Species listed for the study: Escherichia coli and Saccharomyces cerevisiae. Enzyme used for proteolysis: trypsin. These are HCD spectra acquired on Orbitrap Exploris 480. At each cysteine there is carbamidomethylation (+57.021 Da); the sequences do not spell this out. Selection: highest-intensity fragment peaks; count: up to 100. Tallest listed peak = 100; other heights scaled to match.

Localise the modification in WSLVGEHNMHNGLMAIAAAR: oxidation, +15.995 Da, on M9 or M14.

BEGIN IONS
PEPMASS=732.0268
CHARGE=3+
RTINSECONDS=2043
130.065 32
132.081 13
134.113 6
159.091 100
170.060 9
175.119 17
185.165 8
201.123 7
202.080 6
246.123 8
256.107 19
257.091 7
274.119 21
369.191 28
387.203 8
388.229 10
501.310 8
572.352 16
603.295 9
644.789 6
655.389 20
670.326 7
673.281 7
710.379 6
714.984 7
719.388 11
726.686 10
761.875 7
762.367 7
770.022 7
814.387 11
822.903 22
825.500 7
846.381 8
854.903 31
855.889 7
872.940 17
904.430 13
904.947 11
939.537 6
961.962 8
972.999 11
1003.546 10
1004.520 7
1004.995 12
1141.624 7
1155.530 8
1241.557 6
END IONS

There is a fit between y7 at 719.388 and y10 at 1003.546 and M14, and none between y7 at 719.388 and y10 at 1003.546 and M9. The peptide is WSLVGEHNMHNGLM[Oxidation]AIAAAR; the site is M14.

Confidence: high, 98%
Peak labels: 159.091 is imm. W, 854.903 is y16^2, 369.191 is b3-H2O, 822.903 is y16-CH4SO^2, 274.119 is b2, 655.389 is y7-CH4SO, 256.107 is b2-H2O, 175.119 is y1, 572.352 is y6, 904.430 is y17^2, 719.388 is y7, 388.229 is y4, 1003.546 is y10, 603.295 is y17^3, 846.381 is y16-NH3^2, 501.310 is y5, 387.203 is b3, 246.123 is a2, 761.875 is y14^2, 825.500 is y9-CH4SO, 201.123 is internal-SL, 939.537 is y10-CH4SO